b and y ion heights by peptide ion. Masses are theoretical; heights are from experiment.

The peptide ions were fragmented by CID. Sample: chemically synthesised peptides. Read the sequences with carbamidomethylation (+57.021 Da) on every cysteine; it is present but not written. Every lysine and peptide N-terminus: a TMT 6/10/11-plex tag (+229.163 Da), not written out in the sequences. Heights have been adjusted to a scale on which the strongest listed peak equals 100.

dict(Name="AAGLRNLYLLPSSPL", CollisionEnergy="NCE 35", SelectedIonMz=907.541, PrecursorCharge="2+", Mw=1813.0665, mz=[301.207,316.187,372.244,429.266,463.293,500.271,542.350,544.824,601.366,613.356,657.908,698.451,706.435,721.922,726.440,749.951,793.467,812.494,841.993,889.503,925.578,1088.641,1201.725,1272.731,1314.810,1442.837,1498.894,1513.874,1585.926], intensity=[2,4,2,1,1,25,2,10,24,9,47,3,12,15,2,28,38,4,18,8,4,12,27,2,100,3,5,3,13], label=["b1","y3","b2","b3","b7^2","y5","b4","b8^2","b9^2","y6","b10^2","b5","b11^2","y13^2","y7","b12^2","b13^2","b6","b14^2","y8","b7","b8","b9","y11","b10","y13","b12","y14","b13"])

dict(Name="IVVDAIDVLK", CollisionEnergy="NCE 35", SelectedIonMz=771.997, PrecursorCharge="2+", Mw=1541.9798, mz=[343.254,376.276,442.323,489.360,541.391,588.428,656.418,703.455,727.455,816.539,840.539,887.576,955.566,1002.603,1054.635,1101.672,1167.719,1200.740], intensity=[34,31,37,27,24,77,100,34,31,19,24,80,74,39,25,38,17,47], label=["b1","y1","b2","y2","b3","y3","b4","y4","b5","y5","b6","y6","b7","y7","b8","y8","b9","y9"])

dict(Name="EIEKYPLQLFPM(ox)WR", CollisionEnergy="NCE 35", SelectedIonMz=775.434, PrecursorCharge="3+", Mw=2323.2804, mz=[359.213,361.198,376.681,472.297,479.802,508.234,561.334,601.339,602.321,605.286,609.860,666.402,683.852,730.432,752.355,786.974,860.508,862.481,865.439,909.034,927.003,958.597,982.552,983.545,993.497,1075.592,1106.582,1121.661,1203.634,1331.797,1366.698,1720.009], intensity=[12,5,4,5,42,1,99,18,7,15,14,52,3,100,14,70,86,20,12,4,10,4,7,20,14,9,3,11,20,1,3,2], label=["b1","y2","y5^2","b2","b4^2","y3","b5^2","b3","y9^2","y4","b6^2","b7^2","y10^2","b8^2","y5","b9^2","b10^2","y11^2","y6","b11^2","y12^2","b4","b12^2","y13^2","y7","b13^2","y8","b5","y9","b7","y10","b10"])